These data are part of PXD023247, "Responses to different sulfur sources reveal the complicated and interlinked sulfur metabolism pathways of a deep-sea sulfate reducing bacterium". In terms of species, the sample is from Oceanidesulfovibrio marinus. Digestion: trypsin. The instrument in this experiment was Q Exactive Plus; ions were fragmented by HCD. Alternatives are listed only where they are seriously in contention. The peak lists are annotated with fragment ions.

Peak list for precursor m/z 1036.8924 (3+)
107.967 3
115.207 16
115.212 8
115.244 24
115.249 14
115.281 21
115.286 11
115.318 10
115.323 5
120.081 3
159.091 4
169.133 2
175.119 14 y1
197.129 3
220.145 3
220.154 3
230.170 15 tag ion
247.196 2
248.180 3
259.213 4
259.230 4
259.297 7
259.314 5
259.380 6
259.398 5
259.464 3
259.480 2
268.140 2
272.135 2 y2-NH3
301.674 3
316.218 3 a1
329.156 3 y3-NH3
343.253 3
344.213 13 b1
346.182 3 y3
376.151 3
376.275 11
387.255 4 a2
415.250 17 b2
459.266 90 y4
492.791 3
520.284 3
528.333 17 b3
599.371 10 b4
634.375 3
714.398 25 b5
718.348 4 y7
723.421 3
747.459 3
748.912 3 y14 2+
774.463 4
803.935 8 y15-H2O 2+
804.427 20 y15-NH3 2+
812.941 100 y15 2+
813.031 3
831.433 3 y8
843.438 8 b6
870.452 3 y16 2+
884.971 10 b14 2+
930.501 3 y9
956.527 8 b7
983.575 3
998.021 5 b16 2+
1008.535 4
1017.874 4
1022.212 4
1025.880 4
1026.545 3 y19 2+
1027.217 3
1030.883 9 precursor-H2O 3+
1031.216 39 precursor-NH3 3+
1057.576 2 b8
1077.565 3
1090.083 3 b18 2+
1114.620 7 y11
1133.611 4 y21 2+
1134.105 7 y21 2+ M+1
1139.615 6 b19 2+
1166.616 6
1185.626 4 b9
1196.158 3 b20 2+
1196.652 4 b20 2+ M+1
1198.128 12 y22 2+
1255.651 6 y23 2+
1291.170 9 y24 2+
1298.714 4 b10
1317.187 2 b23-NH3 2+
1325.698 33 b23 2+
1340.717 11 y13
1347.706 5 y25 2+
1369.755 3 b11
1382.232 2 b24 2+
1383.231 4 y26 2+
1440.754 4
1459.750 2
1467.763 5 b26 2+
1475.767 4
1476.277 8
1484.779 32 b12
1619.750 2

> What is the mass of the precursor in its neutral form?
3107.655 Da. Working: subtract the proton mass 1.00728 from the m/z, then multiply by 3.

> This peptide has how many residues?
Number of residues: 27.

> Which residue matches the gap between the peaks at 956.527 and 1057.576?
Peak-to-peak difference 101.049; matches threonine (T), residue mass 101.048.

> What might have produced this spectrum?
[+229.1629]-NALADELTQLADQRPELAVLSGDIGNR (almost certain)